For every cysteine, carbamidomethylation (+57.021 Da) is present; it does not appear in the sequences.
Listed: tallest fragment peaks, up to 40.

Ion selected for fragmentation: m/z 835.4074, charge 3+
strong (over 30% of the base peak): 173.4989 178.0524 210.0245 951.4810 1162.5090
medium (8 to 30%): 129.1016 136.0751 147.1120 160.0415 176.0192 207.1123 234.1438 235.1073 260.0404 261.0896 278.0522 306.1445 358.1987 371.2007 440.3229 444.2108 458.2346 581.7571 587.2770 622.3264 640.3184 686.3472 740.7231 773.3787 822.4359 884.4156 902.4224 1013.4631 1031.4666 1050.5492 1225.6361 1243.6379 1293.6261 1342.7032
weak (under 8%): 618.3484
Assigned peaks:
129.10	y1-H2O
147.11	y1
234.14	y2
371.20	y3
440.32	b4
458.23	y4
581.76	y10^2
587.28	y5
622.33	b11^2
686.35	y6
773.38	y7
884.42	y8-H2O
902.42	y8
1013.46	y9-H2O
1031.47	y9
1162.51	y10
1225.64	b11-H2O
1243.64	b11
1342.70	b12
Rank 1: KVLVTIEEDDTVMEESVESHSK
Confidence: high, 99%
Modifications: none | Molecular formula: C105H174N26O42S | Calculated mass: 2503.2000 Da | Precursor error: +0.2 ppm | Matched intensity: 39% | Bond coverage: 12 of 21 | Protein's organism: Mus musculus | Precursor neutral mass: 2503.200 Da | Residues whose order the peaks leave open: K1-V4, T5-T11

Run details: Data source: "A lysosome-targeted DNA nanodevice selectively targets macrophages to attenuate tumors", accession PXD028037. Taxonomy: Mus musculus. Protease used: trypsin. Instrument: Orbitrap Fusion Lumos (fragmentation by HCD).